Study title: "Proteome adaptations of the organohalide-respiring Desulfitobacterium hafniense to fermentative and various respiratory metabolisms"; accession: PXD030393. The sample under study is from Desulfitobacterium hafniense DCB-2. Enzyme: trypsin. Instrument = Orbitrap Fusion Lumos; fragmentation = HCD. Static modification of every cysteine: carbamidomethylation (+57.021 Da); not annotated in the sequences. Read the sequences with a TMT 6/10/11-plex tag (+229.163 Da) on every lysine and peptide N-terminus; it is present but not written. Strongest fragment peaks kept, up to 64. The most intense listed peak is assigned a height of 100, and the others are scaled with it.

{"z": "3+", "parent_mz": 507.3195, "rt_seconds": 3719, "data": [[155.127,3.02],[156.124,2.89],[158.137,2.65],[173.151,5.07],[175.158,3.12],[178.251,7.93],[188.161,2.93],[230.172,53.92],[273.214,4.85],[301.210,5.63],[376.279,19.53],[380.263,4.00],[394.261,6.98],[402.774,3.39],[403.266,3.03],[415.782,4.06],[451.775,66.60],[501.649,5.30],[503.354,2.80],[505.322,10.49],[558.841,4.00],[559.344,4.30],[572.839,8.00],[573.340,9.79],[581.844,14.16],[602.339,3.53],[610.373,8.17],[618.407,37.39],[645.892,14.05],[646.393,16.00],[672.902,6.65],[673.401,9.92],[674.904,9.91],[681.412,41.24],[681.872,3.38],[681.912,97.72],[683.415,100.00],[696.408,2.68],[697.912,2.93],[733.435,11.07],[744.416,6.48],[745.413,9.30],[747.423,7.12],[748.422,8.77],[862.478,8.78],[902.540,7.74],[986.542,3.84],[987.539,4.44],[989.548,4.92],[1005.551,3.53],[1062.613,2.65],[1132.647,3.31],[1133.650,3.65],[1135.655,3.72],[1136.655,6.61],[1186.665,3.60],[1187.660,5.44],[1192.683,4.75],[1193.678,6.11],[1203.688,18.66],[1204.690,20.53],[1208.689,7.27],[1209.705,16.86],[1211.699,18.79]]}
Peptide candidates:
1. AKEDLEK [99%]
Calculated monoisotopic mass: 1518.9226 Da | Explained intensity: 32% | Backbone bonds with an ion: 6 of 6 | Precursor neutral mass: 1518.937 Da | Residues the ladder does not order: none
Assigned peaks:
376.279: y1 +K
505.322: y2 +E
618.407: y3 +L
733.435: y4 +D
862.478: y5 +E
610.373: y6^2 +K
301.210: b1 +A
394.261: b3^2 +KE
902.540: b4 +D
451.775: b4^2
572.839: b6^2 +LE
273.214: a1
602.339: internal KED
230.172: whole tag
573.340: b6^2 iso1